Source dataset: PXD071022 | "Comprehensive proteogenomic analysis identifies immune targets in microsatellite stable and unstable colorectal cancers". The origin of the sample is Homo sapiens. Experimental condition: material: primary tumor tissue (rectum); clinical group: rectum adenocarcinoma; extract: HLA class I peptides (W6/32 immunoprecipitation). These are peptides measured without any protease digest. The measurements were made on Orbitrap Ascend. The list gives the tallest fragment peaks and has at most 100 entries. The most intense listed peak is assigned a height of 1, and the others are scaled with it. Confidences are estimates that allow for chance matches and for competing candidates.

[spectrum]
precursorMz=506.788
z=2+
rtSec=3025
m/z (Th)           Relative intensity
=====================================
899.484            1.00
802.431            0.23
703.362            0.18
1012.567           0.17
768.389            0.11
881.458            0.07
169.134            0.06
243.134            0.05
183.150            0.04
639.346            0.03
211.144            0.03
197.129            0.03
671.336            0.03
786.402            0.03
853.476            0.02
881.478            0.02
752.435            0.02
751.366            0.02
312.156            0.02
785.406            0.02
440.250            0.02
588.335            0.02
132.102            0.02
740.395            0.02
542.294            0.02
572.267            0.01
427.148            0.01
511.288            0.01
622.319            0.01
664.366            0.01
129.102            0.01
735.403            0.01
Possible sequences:
1) LPVDKAQEL [very high, 99%]
Mods: none | Formula: C45H77N11O15 | Calculated mass: 1011.5601 Da | Backbone bonds with an ion: 6 of 8 | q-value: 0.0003 | Taxon: Homo sapiens | Order not fixed by the main ion series: K5-Q7
Fragment assignments: 132.10 [y1], 169.13 [int(PV-CO)], 183.15 [a2], 197.13 [int(PV)], 211.14 [b2], 243.13 [y2-H2O], 312.16 [int(PVD)], 440.25 [int(PVDK)], 511.29 [int(PVDKA)], 588.34 [y5], 639.35 [int(PVDKAQ)], 703.36 [y6], 735.40 [b7-NH3], 752.44 [b7], 785.41 [y7-NH3], 802.43 [y7], 853.48 [a8], 881.48 [b8], 899.48 [y8], 1012.57 [p]